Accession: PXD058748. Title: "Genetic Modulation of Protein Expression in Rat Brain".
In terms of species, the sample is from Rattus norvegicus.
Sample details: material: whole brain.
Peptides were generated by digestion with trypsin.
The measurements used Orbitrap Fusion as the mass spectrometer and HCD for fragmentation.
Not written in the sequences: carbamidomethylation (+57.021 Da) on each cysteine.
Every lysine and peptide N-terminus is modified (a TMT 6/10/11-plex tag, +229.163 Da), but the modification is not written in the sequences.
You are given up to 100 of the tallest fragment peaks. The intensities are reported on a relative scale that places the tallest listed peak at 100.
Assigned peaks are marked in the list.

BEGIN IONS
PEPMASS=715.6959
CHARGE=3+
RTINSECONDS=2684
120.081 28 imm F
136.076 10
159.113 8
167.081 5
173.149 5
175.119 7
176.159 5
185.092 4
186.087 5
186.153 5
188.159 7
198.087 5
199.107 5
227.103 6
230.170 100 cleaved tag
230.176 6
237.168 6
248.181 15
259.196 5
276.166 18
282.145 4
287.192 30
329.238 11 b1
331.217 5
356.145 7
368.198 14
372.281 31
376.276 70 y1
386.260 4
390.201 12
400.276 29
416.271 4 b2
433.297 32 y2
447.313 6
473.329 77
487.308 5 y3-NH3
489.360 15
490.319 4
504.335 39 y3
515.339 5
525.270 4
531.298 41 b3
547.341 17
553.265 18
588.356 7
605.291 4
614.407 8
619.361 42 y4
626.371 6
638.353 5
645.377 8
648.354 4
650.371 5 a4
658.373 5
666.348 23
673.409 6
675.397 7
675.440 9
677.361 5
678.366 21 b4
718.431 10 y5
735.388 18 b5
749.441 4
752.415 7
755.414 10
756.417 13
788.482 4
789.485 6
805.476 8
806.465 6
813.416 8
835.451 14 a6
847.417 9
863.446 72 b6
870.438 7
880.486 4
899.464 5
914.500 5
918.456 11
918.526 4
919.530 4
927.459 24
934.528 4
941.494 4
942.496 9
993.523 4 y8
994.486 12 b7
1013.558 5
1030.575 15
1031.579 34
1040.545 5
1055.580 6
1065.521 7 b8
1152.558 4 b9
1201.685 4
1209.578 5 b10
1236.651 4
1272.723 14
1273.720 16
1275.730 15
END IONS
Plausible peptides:
1. VSDFGQMASGMSVDAGK (secure, 99%)
Modified residues: only the fixed ones; Share of listed intensity explained: 41%; Bonds covered: 15 of 16; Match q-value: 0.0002